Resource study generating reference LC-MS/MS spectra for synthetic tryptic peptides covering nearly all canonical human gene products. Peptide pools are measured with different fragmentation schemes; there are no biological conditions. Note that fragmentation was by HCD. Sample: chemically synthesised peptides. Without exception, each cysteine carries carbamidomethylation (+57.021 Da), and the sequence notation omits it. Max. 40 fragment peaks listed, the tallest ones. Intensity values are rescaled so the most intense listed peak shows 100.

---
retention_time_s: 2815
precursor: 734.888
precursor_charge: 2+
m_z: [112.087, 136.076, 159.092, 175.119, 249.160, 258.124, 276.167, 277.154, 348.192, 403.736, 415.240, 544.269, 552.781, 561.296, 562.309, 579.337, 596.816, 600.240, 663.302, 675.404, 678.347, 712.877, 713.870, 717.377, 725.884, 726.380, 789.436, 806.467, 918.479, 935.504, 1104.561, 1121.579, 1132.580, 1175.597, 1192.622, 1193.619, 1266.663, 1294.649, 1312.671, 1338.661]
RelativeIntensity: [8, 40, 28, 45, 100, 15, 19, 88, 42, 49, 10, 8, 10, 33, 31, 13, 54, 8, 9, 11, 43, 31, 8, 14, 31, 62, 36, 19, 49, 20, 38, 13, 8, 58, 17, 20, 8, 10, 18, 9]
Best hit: LYAWENIFRTR
Chance of being right: 0.99
Modified residues: none | Explained intensity: 90% | Cleavages seen: 8 of 10 | Observed mass: 1467.761 Da | Residues the ladder does not order: N6-I7, F8-R9
Assignments:
249.16 a(2)
277.15 b(2)
726.38 precursor-NH3²⁺
1175.60 b(9)-H2O
596.82 y(9)²⁺
403.74 y(6)²⁺
918.48 y(7)-NH3
175.12 y(1)
678.35 y(10)²⁺
348.19 b(3)
136.08 imm. Y
1104.56 y(8)-NH3
789.44 y(6)-NH3
561.30 y(8)²⁺
725.88 precursor-H2O²⁺
562.31 y(4)-NH3
159.09 imm. W
935.50 y(7)
1193.62 b(9)
806.47 y(6)
276.17 y(2)
1192.62 y(9)
258.12 int(AW)
579.34 y(4)
1121.58 y(8)
1294.65 b(10)
415.24 y(3)-NH3
552.78 y(8)-NH3²⁺
1338.66 y(10)-NH3
112.09 imm. R-NH3
1266.66 a(10)